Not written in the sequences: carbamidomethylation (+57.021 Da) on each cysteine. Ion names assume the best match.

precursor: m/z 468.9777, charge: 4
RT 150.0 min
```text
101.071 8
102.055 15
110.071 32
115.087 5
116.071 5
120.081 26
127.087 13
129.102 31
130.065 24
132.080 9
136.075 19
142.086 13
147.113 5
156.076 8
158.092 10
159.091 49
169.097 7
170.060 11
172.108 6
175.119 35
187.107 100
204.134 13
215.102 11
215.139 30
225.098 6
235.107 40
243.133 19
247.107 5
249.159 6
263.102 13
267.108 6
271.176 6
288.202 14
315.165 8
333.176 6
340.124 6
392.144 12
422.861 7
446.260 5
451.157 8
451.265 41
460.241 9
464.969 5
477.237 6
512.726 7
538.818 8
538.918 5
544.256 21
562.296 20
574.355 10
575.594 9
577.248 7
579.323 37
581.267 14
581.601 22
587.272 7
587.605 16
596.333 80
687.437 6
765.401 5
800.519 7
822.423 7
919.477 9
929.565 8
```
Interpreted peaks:
175.119: y1
288.202: y2
451.265: y3
579.323: y4
765.401: y5
822.423: y6
919.477: y7
460.241: y7(2+)
544.256: y13(3+)
587.272: y14(3+)
243.133: b2
158.092: y1-NH3
271.176: y2-NH3
562.296: y4-NH3
215.139: a2
340.124: internal SDH
101.071: Imm-Q
102.055: Imm-E
110.071: Imm-H
136.075: Imm-Y
159.091: Imm-W
Best candidate: LESDHEKDPGWQYLR
ID confidence: very high
Other contenders: none
PTMs: none; Elemental formula: C83H121N23O27; Theoretical neutral mass: 1871.8802 Da; Matched intensity: 39%; Bond coverage: 9 of 14; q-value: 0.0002

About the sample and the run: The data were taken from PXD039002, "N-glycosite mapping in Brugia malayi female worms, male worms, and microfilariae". Taxonomy: Brugia malayi. Recorded for this sample: material: whole worms; time: adult male; treatment: PNGase F deglycosylation in 18O water; extract: total tryptic peptides (no enrichment). Proteins were cut into peptides with trypsin. Data were collected on Q Exactive.